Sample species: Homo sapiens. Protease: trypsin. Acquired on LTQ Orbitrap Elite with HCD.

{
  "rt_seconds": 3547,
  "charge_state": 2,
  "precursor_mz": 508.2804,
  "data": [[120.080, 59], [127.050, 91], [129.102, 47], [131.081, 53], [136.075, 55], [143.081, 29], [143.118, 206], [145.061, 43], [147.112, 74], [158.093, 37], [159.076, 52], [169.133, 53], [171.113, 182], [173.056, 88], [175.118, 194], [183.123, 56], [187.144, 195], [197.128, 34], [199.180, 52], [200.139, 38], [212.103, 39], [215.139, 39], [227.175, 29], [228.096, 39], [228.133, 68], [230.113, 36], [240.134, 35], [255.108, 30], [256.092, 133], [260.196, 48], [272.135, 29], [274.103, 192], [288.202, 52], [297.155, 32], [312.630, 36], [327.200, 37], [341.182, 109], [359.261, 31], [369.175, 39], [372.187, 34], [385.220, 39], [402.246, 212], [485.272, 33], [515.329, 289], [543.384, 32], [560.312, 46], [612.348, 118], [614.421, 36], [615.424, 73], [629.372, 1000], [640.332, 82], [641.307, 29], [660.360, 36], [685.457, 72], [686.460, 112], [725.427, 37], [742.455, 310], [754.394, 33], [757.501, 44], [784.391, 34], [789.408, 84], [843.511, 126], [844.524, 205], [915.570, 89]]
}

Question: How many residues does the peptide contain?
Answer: Peptide length = 9 residues.

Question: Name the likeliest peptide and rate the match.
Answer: GDTLNLNLR (near certain, 99%)

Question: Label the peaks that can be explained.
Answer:
m/z 629.372: y5
m/z 742.455: y6
m/z 515.329: y4
m/z 402.246: y3
m/z 187.144: internal-TL-CO
m/z 175.118: y1
m/z 274.103: b3
m/z 256.092: b3-H2O
m/z 843.511: y7
m/z 612.348: y5-NH3
m/z 173.056: b2
m/z 228.133: internal-LN
m/z 288.202: y2
m/z 145.061: a2
m/z 385.220: y3-NH3
m/z 215.139: internal-TL
m/z 369.175: b4-H2O
m/z 200.139: internal-LN-CO
m/z 158.093: y1-NH3
m/z 725.427: y6-NH3
m/z 197.128: internal-TL-H2O